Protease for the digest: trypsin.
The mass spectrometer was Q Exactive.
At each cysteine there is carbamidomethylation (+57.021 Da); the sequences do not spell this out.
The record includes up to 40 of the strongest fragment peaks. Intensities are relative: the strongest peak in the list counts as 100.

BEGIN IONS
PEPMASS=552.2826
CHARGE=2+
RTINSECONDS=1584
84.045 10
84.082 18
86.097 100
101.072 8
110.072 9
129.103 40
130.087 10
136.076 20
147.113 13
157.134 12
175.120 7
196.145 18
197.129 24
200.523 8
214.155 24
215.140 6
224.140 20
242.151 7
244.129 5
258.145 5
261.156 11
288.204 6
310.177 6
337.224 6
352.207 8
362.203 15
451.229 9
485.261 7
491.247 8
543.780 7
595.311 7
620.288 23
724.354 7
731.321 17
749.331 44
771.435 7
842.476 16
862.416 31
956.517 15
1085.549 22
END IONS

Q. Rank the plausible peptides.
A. QLIEEETNK, 99%

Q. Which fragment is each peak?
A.
y1+: 147.113
y2+: 261.156
y3+: 362.203
y4+: 491.247
y5+: 620.288
y6+: 749.331
y7+: 862.416
b2+: 242.151
y1-H2O+: 129.103
y1-NH3+: 130.087
y2-NH3+: 244.129
y6-H2O+: 731.321
b2-H2O+: 224.140
b3-H2O+: 337.224
b5-H2O+: 595.311
b6-H2O+: 724.354
a1+: 101.072
a2+: 214.155
int LIEE: 485.261
imm E-H2O: 84.045
imm K-NH3: 84.082
imm L/I: 86.097

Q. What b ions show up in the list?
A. b2.